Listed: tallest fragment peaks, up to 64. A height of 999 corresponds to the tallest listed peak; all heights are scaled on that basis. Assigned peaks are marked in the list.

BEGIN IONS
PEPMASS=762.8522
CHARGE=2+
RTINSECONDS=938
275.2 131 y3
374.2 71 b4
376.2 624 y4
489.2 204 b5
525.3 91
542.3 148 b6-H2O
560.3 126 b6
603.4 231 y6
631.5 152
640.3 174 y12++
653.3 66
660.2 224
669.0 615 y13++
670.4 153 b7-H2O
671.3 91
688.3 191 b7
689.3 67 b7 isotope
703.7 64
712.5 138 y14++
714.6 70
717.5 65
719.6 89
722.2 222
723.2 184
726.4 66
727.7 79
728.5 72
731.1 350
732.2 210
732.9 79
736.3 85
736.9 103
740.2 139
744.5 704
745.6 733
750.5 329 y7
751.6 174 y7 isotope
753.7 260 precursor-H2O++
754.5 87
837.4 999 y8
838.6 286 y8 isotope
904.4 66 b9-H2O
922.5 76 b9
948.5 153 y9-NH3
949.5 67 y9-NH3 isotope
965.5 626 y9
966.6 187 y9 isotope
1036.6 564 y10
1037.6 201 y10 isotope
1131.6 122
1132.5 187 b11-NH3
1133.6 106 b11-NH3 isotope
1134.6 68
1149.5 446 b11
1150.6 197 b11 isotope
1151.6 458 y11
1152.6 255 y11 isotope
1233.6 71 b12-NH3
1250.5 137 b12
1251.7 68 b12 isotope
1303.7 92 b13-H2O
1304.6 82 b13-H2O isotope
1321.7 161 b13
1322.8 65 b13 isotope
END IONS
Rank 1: TSGQDAQSM[Oxidation]NITAGK (high)
Mods: oxidation on M9
Chemical formula: C59H101N19O26S
Explained intensity: 69%
Cleavages seen: 12 of 14
From protein: Thermosome subunit 1 (cct1, O30561)
Position in protein: 21-35
Precursor neutral mass: 1523.690 Da

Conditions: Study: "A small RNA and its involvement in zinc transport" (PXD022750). Sample organism: Haloferax volcanii. The sample: strain: H66; genotype: wild type; material: cells; extract: cytosolic fraction; medium: Hv-Ca medium with uracil; time: exponential phase (OD650 0.6-0.74). Cleaved with trypsin. Data were collected with CID fragmentation on LTQ Orbitrap Velos. Fragment masses are of low resolution, good to about 0.5 m/z.